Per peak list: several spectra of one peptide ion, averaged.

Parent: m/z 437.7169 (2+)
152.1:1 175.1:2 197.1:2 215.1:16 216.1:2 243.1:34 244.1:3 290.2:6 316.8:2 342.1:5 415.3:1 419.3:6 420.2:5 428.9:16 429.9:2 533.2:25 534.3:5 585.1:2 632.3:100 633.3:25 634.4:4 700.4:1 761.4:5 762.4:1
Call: LEVNEDR
Chance of being right: 0.99
Modified residues: none | Chemical formula: C35H59N11O15 | Bond coverage: 6 of 6 | Source protein: Chaperone protein ClpB (clpB, P63284) | Species: Escherichia coli
Peak annotations:
152.1 1 ?
175.1 2 y1
197.1 2 ?
215.1 16 a2
216.1 2 ?
243.1 34 b2
244.1 3 ?
290.2 6 y2
316.8 2 ?
342.1 5 b3
415.3 1 ?
419.3 6 y3
420.2 5 ?
428.9 16 precursor-H2O^2
429.9 2 ?
533.2 25 y4
534.3 5 y4 M+1
585.1 2 ?
632.3 100 y5
633.3 25 y5 M+1
634.4 4 ?
700.4 1 b6
761.4 5 y6
762.4 1 y6 M+1

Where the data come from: Sample species: Escherichia coli. Ions fragmented via CID. Fragment masses are of low resolution, good to about 0.5 m/z.